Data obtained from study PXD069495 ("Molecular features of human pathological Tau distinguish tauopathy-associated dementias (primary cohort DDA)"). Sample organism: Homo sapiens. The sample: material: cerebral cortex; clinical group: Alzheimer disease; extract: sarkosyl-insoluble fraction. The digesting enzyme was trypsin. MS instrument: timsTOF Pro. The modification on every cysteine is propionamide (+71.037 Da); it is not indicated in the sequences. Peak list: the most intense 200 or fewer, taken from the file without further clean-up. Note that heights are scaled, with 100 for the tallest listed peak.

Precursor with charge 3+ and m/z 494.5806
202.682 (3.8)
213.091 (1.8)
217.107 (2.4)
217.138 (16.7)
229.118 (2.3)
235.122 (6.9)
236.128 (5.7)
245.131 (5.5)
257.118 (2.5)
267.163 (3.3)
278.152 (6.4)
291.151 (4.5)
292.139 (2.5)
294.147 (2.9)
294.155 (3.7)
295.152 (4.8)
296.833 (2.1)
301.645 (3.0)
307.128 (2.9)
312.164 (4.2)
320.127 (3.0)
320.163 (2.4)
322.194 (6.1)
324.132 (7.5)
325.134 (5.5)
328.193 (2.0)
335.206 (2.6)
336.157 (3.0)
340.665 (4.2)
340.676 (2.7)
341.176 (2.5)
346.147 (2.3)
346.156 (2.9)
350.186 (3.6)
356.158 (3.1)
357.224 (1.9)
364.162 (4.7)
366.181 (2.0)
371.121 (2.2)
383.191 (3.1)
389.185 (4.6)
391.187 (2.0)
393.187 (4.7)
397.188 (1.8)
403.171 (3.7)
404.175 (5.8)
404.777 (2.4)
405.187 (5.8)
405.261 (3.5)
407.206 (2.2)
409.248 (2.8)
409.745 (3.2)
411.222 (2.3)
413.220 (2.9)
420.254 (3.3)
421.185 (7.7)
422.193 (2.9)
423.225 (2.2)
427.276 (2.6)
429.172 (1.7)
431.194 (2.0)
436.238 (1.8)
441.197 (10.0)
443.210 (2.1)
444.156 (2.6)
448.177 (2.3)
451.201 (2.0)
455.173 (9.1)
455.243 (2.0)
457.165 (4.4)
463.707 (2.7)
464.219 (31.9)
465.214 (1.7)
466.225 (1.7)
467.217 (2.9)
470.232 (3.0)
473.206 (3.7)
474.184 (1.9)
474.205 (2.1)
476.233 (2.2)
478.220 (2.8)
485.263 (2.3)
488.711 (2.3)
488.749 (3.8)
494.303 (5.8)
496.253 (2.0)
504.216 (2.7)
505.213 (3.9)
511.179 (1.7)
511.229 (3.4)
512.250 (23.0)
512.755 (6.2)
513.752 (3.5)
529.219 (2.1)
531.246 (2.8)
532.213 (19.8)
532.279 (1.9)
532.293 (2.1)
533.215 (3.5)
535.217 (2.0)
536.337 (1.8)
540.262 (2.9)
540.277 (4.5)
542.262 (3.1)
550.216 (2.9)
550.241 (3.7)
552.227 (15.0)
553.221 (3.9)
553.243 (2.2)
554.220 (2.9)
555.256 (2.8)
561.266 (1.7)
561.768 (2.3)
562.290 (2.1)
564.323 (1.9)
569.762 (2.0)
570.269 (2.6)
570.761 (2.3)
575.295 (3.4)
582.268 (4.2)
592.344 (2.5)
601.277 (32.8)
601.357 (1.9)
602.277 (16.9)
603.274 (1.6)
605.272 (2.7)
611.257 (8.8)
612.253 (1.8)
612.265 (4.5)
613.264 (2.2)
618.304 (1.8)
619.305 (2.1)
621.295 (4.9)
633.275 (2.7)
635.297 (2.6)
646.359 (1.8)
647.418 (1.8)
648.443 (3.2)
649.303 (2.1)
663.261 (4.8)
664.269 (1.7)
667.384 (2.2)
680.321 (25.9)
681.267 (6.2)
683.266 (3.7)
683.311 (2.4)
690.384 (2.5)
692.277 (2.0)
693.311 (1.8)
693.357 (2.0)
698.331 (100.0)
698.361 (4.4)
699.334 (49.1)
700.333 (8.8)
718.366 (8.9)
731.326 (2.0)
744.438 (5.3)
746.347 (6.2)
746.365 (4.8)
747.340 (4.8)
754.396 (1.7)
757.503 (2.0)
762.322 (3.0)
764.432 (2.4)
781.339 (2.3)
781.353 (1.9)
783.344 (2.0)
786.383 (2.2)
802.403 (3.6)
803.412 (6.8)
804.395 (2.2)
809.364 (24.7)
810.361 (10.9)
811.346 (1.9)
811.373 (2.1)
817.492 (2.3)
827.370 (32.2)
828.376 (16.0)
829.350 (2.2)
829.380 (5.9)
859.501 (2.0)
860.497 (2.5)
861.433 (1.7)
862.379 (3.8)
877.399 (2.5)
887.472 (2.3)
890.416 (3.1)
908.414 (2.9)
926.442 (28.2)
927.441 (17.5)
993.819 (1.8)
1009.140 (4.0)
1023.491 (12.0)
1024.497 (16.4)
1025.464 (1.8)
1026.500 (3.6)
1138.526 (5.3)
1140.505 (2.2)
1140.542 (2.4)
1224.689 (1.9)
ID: MIVDPVEPHGEMK, 99%
Chemical formula: C64H104N16O20S2; Calculated monoisotopic mass: 1480.7054 Da; Mass error: +9.8 ppm; Precursor neutral mass: 1480.720 Da; Stretches of unproven order: M1-I2, G10-E11, M12-K13
Fragment ions: a2 = 217.138, int VE = 229.118, b2 = 245.131, y2 = 278.152, y5-H2O²⁺ = 292.139, int HGE = 324.132, y6-H2O²⁺ = 340.665, int EPH = 364.162, y3-H2O = 389.185, y7-H2O²⁺ = 405.187, int VDPV = 411.222, int EPHG = 421.185, int PVEP = 423.225, int DPVE = 441.197, int HGEM = 455.173, y4 = 464.219, y9²⁺ = 512.250, y9²⁺+i = 512.755, int PHGEM = 552.227, y10²⁺ = 569.762, y10²⁺+i = 570.269, y5 = 601.277, y5+i = 602.277, y11²⁺ = 619.305, y6-H2O = 680.321, y6 = 698.331, y6+i = 699.334, y6+2i = 700.333, y7-H2O = 809.364, y7-H2O+i = 810.361, y7 = 827.370, y7+i = 828.376, y7+2i = 829.380, y8 = 926.442, y8+i = 927.441, y9 = 1023.491, y10 = 1138.526